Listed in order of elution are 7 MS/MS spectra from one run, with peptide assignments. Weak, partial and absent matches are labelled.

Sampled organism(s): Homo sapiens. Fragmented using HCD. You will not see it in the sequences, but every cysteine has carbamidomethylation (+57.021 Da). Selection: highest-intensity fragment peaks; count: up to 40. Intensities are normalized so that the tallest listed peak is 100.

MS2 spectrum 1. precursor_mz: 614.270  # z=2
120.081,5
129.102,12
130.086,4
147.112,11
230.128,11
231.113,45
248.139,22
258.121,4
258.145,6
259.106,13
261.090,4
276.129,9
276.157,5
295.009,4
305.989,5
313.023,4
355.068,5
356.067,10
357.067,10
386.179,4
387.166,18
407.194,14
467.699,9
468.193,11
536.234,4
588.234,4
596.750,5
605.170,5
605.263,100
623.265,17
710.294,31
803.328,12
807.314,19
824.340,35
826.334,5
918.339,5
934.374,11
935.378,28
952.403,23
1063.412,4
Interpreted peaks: 120.081 F immonium, 129.102 y1-H2O, 130.086 y1-NH3, 147.112 y1, 248.139 a2, 258.121 b2-H2O, 258.145 y2-H2O, 259.106 b2-NH3, 261.090 int. EM, 276.129 b2, 276.157 y2, 386.179 b3-H2O, 387.166 b3-NH3, 407.194 y3, 467.699 y8-H2O++, 468.193 y8-NH3++, 536.234 y4, 588.234 b5-NH3, 605.263 b5, 623.265 y5, 710.294 y6, 803.328 b7-H2O, 807.314 y7-NH3, 824.340 y7, 934.374 b8-H2O, 935.378 y8-NH3, 952.403 y8, 1063.412 b9-H2O
Matches:
  QFQNSSEMEK - firm, 99%
Monoisotopic mass: 1226.5238 Da

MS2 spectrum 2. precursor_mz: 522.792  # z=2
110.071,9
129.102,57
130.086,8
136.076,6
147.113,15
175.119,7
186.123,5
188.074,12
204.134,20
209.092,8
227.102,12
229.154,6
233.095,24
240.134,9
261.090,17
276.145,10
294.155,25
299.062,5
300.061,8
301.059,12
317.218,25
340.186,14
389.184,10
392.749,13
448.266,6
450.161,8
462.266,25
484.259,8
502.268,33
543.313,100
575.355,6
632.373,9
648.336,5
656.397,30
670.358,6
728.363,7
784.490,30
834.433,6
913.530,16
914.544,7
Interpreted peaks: 129.102 y1-H2O, 130.086 y1-NH3, 147.113 y1, 186.123 y2-H2O, 204.134 y2, 209.092 int. PE-H2O, 227.102 int. PE, 233.095 a2, 261.090 b2, 317.218 y3, 340.186 int. IPE, 389.184 b3, 392.749 y7++, 448.266 y8-H2O++, 484.259 b4-H2O, 502.268 b4, 543.313 y5, 656.397 y6, 728.363 b6, 784.490 y7, 913.530 y8
Matches:
  MEKIPEIGK - firm, 99%
Monoisotopic mass: 1043.5685 Da

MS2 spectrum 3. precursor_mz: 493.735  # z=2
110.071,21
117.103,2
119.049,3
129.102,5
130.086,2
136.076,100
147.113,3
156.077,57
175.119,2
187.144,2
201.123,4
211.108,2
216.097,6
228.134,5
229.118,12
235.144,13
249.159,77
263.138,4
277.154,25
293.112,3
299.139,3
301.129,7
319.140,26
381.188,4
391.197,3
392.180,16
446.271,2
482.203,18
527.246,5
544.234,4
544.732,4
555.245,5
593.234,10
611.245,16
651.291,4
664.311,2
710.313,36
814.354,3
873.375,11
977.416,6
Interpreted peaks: 110.071 H immonium, 136.076 Y immonium, 156.077 y1, 201.123 int. VQ[+0.9840]-CO, 229.118 int. VQ[+0.9840], 235.144 int. YV-CO, 249.159 a2, 263.138 int. YV, 277.154 b2, 293.112 int. Q[+0.9840]Y, 301.129 y2-H2O, 319.140 y2, 392.180 int. YVQ[+0.9840], 482.203 y3, 555.245 int. YVQ[+0.9840]Y, 593.234 y4-H2O, 611.245 y4, 710.313 y5, 873.375 y6
Matches:
  LYVQ[+0.9840]YYH - firm, 99%
Monoisotopic mass: 985.4545 Da

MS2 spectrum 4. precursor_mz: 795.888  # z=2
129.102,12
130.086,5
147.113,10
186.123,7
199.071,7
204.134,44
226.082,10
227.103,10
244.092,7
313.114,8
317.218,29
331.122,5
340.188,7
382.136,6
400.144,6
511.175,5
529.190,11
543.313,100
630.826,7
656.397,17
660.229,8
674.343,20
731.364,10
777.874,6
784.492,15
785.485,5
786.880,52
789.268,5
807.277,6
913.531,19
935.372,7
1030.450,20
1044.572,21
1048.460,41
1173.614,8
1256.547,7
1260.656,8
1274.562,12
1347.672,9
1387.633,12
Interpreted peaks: 129.102 y1-H2O, 130.086 y1-NH3, 147.113 y1, 186.123 y2-H2O, 204.134 y2, 226.082 b2-H2O, 227.103 int. PE, 244.092 b2, 313.114 b3-H2O, 317.218 y3, 331.122 b3, 340.188 int. IPE, 400.144 b4-H2O, 529.190 b5-H2O, 543.313 y5, 630.826 y11++, 656.397 y6, 660.229 b6-H2O, 674.343 y12++, 731.364 y13++, 784.492 y7, 786.880 parent-H2O++, 789.268 b7-H2O, 807.277 b7, 913.531 y8, 935.372 b8, 1030.450 b9-H2O, 1044.572 y9, 1048.460 b9, 1173.614 y10, 1256.547 b11-H2O, 1260.656 y11, 1274.562 b11, 1347.672 y12, 1387.633 b12
Matches:
  Q[+0.9840]NSSEMEKIPEIGK - firm, 98%
Monoisotopic mass: 1589.7607 Da

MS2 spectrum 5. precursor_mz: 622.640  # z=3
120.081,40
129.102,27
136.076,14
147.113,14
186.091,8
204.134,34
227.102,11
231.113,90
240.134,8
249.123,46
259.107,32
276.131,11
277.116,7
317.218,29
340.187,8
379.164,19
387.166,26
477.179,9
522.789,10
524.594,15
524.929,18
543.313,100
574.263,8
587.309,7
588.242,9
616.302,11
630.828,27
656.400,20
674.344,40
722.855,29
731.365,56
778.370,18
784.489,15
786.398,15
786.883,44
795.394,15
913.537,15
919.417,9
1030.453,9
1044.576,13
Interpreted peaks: 120.081 F immonium, 129.102 y1-H2O, 147.113 y1, 204.134 y2, 227.102 int. PE, 259.107 b2-NH3, 276.131 b2, 317.218 y3, 340.187 int. IPE, 387.166 b3-NH3, 522.789 y9++, 543.313 y5, 587.309 y10++, 588.242 b5-NH3, 616.302 parent-H2O+++, 630.828 y11++, 656.400 y6, 674.344 y12++, 722.855 y13-NH3++, 731.365 y13++, 784.489 y7, 786.883 y14-NH3++, 795.394 y14++, 913.537 y8, 1044.576 y9
Matches:
  QFQNSSEMEKIPEIGK as its M+1 isotope - fair, 65%
  Q[+0.9840]FQNSSEMEKIPEIGK - speculative, 25%

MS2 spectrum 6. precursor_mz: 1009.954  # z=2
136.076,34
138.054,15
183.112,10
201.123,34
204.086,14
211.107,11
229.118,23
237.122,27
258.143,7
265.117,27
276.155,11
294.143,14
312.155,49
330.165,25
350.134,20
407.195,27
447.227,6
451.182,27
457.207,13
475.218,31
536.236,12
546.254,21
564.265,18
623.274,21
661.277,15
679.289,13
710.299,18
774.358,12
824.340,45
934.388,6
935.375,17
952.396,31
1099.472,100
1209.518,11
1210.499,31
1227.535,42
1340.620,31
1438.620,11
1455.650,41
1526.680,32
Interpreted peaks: 136.076 Y immonium, 201.123 a2, 211.107 b2-H2O, 229.118 b2, 237.122 int. TY-CO, 258.143 y2-H2O, 265.117 int. TY, 276.155 y2, 312.155 b3-H2O, 330.165 b3, 350.134 int. YAD, 407.195 y3, 451.182 int. TYAD, 475.218 b4-H2O, 536.236 y4, 546.254 b5-H2O, 564.265 b5, 623.274 y5, 661.277 b6-H2O, 679.289 b6, 710.299 y6, 774.358 b7-H2O, 824.340 y7, 934.388 y8-H2O, 935.375 y8-NH3, 952.396 y8, 1099.472 y9, 1209.518 y10-H2O, 1210.499 y10-NH3, 1227.535 y10, 1340.620 y11, 1438.620 y12-NH3, 1455.650 y12, 1526.680 y13
Matches:
  EVTYADLQFQNSSEMEK - firm, 99%
Monoisotopic mass: 2017.8939 Da

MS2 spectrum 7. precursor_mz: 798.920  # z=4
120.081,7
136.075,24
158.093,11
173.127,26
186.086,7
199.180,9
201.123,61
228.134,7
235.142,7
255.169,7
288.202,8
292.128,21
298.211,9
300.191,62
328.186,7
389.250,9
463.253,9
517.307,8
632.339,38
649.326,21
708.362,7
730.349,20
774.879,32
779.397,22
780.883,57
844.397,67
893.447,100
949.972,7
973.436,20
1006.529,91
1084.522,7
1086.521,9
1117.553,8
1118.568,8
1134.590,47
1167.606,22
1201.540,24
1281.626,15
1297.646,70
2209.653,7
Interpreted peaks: 120.081 F immonium, 136.075 Y immonium, 158.093 y1-NH3, 173.127 int. SL-CO, 201.123 int. SL, 228.134 int. NL, 288.202 y2, 292.128 int. YQ, 300.191 int. SLV, 389.250 y3, 463.253 int. SLVY, 517.307 y4, 632.339 y5, 649.326 y10++, 779.397 y6, 893.447 y7, 1006.529 y8, 1117.553 y9-NH3, 1134.590 y9, 1297.646 y10
Matches:
  [+42.0106]-PQPEADNLTLRYRSLVYQLNFDQTLR - good, 90%
Monoisotopic mass: 3191.6364 Da